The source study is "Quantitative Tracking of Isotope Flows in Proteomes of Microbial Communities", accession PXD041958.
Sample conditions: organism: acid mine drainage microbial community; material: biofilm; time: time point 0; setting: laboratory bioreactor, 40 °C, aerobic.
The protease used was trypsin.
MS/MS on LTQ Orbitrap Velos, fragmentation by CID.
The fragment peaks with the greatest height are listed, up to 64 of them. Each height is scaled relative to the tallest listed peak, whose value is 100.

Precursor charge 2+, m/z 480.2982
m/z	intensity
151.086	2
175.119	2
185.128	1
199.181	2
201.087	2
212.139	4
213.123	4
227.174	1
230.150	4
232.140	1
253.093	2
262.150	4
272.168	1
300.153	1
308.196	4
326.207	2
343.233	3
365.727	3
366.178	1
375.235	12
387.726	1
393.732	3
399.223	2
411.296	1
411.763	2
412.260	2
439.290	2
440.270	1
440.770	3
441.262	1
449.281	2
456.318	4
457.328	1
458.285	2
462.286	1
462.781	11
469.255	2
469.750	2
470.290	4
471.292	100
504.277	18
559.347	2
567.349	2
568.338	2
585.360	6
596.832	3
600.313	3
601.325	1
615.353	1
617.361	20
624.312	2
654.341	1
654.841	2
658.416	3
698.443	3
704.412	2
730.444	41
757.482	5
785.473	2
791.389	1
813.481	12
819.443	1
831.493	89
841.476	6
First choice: KTLLQ[+0.9840]ISR
Reliability: near certain, 99%
Mods: deamidation on Q5
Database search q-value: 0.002
Fragment ions: [(471.292, "prec-H2O^2"), (831.493, "y7"), (730.444, "y6"), (617.361, "y5"), (504.277, "y4"), (813.481, "y7-H2O"), (375.235, "y3"), (585.360, "b5"), (757.482, "a7"), (230.150, "b2"), (456.318, "b4"), (212.139, "b2-H2O"), (262.150, "y2"), (213.123, "b2-NH3"), (343.233, "b3"), (365.727, "y6^2"), (698.443, "b6"), (439.290, "b4-NH3"), (175.119, "y1"), (568.338, "b5-NH3"), (785.473, "b7"), (326.207, "b3-NH3"), (567.349, "b5-H2O"), (199.181, "internal-LL-CO"), (227.174, "internal-LL")]